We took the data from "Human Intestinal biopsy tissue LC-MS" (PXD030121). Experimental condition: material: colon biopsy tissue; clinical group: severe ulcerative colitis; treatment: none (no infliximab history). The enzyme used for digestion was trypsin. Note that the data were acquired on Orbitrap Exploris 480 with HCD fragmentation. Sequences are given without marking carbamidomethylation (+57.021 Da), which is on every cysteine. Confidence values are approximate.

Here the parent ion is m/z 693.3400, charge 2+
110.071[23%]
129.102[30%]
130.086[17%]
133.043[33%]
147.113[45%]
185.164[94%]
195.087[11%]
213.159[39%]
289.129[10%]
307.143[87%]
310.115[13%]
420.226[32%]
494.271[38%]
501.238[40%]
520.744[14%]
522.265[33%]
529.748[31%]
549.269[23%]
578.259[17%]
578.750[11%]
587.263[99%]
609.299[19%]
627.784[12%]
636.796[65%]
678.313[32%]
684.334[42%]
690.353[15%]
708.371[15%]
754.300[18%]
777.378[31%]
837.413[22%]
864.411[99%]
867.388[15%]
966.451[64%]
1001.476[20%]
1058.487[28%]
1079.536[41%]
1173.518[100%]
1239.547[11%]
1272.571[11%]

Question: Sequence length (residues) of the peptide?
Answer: 12 residues long.

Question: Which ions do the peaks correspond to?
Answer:
y1: 147.113
y2: 307.143
y3: 420.226
y4: 549.269
y5: 678.313
y6: 777.378
y7: 864.411
y8: 1001.476
y8^2+: 501.238
y9: 1058.487
y9^2+: 529.748
y10: 1173.518
y10^2+: 587.263
y11: 1272.571
y11^2+: 636.796
b2: 213.159
b5: 522.265
b6: 609.299
b7: 708.371
b8: 837.413
b9: 966.451
b10: 1079.536
y1-18: 129.102
y1-17: 130.086
y9-18^2+: 520.744
y10-18^2+: 578.259
y10-17^2+: 578.750
y11-18^2+: 627.784
b7-18: 690.353
a2: 185.164
a5: 494.271
p-18^2+: 684.334
int GH: 195.087
int DGH: 310.115
imm. H: 110.071
imm. C(cam): 133.043

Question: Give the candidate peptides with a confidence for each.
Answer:
#1 IVDGHSVEELCK (very high)

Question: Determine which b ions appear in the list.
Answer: b2, b5, b6, b7, b8, b9 and b10.

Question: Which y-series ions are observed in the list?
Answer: y1, y2, y3, y4, y5, y6, y7, y8, y9, y10 and y11.

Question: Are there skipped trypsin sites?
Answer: Count: 0.